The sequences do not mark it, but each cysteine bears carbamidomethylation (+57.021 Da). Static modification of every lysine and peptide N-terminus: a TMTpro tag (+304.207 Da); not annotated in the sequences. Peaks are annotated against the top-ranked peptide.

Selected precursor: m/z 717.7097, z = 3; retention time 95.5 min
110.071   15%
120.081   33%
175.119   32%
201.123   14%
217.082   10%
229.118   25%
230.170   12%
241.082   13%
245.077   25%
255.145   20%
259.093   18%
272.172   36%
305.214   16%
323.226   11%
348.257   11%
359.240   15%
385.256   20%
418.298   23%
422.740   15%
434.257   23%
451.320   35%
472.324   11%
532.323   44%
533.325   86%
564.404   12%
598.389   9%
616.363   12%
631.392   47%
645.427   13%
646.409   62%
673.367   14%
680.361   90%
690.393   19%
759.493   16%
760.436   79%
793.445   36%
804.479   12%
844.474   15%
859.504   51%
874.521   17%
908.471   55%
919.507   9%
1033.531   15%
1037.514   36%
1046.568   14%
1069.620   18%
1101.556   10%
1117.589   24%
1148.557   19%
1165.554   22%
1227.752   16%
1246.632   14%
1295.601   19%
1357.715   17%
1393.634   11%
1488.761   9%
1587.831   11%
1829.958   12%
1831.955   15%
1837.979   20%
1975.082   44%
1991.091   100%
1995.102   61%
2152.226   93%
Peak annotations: 175.119 y1, 359.240 y3, 472.324 y4, 690.393 y5, 1033.531 y8, 1148.557 y9, 434.257 b1, 533.325 b2, 646.409 b3, 759.493 b4, 874.521 b5, 673.367 y5-NH3, 305.214 cleaved tag
ID: EVLLDEDDDLW[Dioxidation]IALR - 90%
Modified residues: dioxidation on W11; Precursor mass error: +0.2 ppm; Backbone bonds with an ion: 11 of 14; Protein: Syntaxin-binding protein 1 (Stxbp1, P61765); Position in protein: 278-292; Observed mass: 2150.107 Da

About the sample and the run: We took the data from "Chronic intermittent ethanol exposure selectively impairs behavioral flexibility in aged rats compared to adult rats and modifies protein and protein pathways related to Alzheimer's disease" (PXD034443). This one is from Rattus norvegicus. Conditions of this sample: material: hippocampus; time: aged (70 weeks old at start); tmt mix: ethanol gavage and water gavage rats; fraction: 16. Digestion was done with trypsin. Acquired on Q Exactive HF.